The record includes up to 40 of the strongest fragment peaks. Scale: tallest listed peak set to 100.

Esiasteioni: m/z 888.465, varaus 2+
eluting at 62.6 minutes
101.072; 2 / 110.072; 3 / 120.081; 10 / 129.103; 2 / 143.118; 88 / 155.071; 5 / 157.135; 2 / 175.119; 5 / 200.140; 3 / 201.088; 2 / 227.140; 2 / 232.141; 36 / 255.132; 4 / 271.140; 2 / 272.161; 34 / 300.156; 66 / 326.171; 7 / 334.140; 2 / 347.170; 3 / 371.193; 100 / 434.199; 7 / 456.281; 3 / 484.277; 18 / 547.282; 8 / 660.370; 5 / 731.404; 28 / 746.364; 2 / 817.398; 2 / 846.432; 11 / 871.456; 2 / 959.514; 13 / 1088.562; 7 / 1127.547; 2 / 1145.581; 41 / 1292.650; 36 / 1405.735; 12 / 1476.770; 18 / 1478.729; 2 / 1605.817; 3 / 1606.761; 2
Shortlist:
1. [Carbamidomethyl]-IEALFGEIDALLSDGR	85%
Modifications: carbamidomethylation on the N-terminus
Chemical formula: C78H126N20O27
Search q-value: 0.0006
Peak identities: 120.081 immonium F | 143.118 a1 | 175.119 y1 | 201.088 EA internal | 232.141 y2 | 272.161 a2 | 300.156 b2 | 334.140 FGE internal | 347.170 y3 | 371.193 b3 | 434.199 y4 | 456.281 a4 | 484.277 b4 | 547.282 y5 | 660.370 y6 | 731.404 y7 | 846.432 y8 | 959.514 y9 | 1088.562 y10 | 1145.581 y11 | 1292.650 y12 | 1405.735 y13 | 1476.770 y14 | 1605.817 y15

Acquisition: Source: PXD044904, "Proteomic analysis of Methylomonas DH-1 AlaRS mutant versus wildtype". Taxonomy: Methylomonas sp. Recorded for this sample: strain: DH-1; material: cells; medium: nitrate mineral salts medium with 20% methane. The protein sample was treated with trypsin for digestion. Precursors were fragmented using HCD; instrument: Q Exactive Plus.